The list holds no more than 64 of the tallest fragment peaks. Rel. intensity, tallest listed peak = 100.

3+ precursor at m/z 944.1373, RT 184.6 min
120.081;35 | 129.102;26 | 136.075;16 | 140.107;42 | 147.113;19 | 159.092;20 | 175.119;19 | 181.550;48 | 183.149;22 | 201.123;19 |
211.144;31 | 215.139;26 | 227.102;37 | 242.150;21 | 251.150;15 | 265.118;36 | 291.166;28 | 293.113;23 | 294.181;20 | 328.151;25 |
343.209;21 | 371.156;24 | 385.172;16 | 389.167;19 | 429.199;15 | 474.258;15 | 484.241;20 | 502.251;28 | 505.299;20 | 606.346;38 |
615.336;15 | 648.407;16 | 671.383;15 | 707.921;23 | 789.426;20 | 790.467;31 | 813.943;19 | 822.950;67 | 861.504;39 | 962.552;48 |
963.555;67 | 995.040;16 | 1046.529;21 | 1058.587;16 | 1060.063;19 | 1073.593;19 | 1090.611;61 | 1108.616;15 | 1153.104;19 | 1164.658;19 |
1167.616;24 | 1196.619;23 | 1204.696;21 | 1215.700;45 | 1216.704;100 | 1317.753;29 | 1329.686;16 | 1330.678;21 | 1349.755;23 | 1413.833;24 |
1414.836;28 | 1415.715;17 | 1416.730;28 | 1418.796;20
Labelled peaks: {"y1": 147.113, "y2": 294.181, "y5": 648.407, "y9": 1108.616, "y11": 1349.755, "y17++": 995.040, "b2": 293.113, "y1-H2O": 129.102, "a2": 265.118, "immonium F": 120.081, "immonium Y": 136.075, "immonium W": 159.092}
Ranked matches:
- EYFSWEGAFQHVGK[+56.0262]AFNQGK[+56.0262]IFK (40%)
Observed mass: 2829.390 Da

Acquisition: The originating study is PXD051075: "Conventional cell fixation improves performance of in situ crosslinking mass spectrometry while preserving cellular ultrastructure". Species in the dataset: Escherichia coli and Homo sapiens. The sample: strain: A549; material: cells; treatment: no fixation; dose: 1 mM labeling reagent; time: 30 min labeling; medium: Ham's F-12K with 10% FBS. The digesting enzyme was trypsin. For these measurements the instrument was Orbitrap Eclipse and fragmentation was done by HCD.